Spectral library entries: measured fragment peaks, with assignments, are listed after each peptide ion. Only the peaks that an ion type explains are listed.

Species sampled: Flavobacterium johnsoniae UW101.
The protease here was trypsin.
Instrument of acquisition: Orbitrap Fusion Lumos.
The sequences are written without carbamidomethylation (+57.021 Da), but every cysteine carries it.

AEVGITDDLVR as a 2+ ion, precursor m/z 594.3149
```
888.4762,100 [y8+]
718.3716,63 [y6+]
201.0864,54 [b2+]
173.0915,33 [a2+]
987.5447,32 [y9+]
831.4554,18 [y7+]
387.2704,15 [y3+]
175.1184,14 [y1+]
617.3248,13 [y5+]
502.2976,11 [y4+]
357.1761,10 [b4+]
215.1384,9 [internal IT]
129.1015,7 [internal VG-CO]
300.1552,6 [b3+]
201.1223,5 [internal EV-CO]
197.1283,4 [internal IT-H2O]
274.1860,3 [y2+]
171.1117,3 [internal GI]
229.1177,2 [internal EV]
157.0965,2 [internal VG]
143.1174,2 [internal GI-CO]
```
ID confidence: very high